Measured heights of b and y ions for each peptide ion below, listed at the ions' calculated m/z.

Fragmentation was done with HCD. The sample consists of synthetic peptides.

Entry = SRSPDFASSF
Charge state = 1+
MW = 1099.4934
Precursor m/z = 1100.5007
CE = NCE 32
Product m/z  Abund %  annotation
244.140  14  b2
331.172  18  b3
543.252  100  b5
558.256  2  y5
673.283  9  y6
690.321  7  b6
761.358  4  b7
770.336  9  y7
848.390  3  b8
857.368  5  y8
935.422  10  b9
1013.469  1  y9

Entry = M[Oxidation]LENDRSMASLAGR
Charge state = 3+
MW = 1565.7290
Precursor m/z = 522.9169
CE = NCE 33
Product m/z  Abund %  annotation
175.119  7  y1
232.140  4  y2
261.127  8  b2
303.178  16  y3
390.169  4  b3
416.262  8  y4
431.690  4  b7^2
474.756  15  y9^2
503.294  20  y5
532.269  7  y10^2
574.331  15  y6
589.291  41  y11^2
653.812  100  y12^2
710.354  31  y13^2
792.403  4  y8
862.372  1  b7

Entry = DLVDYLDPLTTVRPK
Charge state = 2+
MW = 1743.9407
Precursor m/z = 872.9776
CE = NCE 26
Product m/z  Abund %  annotation
147.113  5  y1
229.118  33  b2
244.166  6  y2
328.187  11  b3
400.267  9  y3
443.214  24  b4
456.287  3  y8^2
499.335  2  y4
513.801  3  y9^2
570.343  1  y10^2
600.383  9  y5
606.277  29  b5
651.874  13  y11^2
701.430  9  y6
709.388  9  y12^2
719.361  13  b6
758.922  13  y13^2
814.515  2  y7
815.464  6  y14^2
834.388  14  b7
911.567  100  y8
1026.594  45  y9
1139.678  26  y10
1145.573  1  b10
1302.742  10  y11
1417.769  15  y12
1501.790  6  b13
1516.837  2  y13

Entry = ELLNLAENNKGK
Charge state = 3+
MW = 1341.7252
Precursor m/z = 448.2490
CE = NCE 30
Product m/z  Abund %  annotation
147.113  21  y1
204.134  100  y2
243.134  67  b2
280.661  4  y5^2
356.218  28  b3
380.701  18  y7^2
437.243  11  y8^2
446.272  55  y4
494.265  39  y9^2
550.807  9  y10^2
560.315  67  y5
689.358  8  y6
760.395  15  y7
987.522  13  y9

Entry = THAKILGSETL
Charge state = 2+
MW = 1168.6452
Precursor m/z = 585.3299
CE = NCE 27
Product m/z  Abund %  annotation
132.102  16  y1
233.150  75  y2
239.114  89  b2
310.151  18  b3
362.192  5  y3
404.737  4  b8^2
438.246  9  b4
449.224  2  y4
469.259  47  b9^2
519.783  100  b10^2
534.806  27  y10^2
551.330  21  b5
619.330  10  y6
664.414  35  b6
721.436  12  b7
732.414  3  y7
808.468  12  b8
860.509  10  y8
931.546  55  y9
937.510  40  b9
1038.558  10  b10